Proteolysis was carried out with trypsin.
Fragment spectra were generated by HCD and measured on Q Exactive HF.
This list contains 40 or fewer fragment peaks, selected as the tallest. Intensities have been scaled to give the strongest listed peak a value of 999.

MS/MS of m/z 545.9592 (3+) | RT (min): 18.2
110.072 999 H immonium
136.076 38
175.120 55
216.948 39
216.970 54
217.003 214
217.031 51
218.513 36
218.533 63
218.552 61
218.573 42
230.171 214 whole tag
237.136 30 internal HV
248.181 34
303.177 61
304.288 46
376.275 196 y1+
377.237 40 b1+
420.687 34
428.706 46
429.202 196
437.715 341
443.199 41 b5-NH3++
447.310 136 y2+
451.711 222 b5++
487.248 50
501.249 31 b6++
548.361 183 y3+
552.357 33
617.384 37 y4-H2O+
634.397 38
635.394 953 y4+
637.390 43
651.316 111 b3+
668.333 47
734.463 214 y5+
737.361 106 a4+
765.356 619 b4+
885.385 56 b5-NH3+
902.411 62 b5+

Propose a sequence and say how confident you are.
[TMT6plex]-FC[Carbamidomethyl]NNHVSTAK[TMT6plex] (90%)

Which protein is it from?
Phospholipid-transporting ATPase (Atp8a1, A6JDA0), residues 49 to 58 (other genes whose proteins hold it: 1).

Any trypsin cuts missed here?
None present.

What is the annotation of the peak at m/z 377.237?
The peak at m/z 377.237 is b1+: the first residue (F), charge 1+.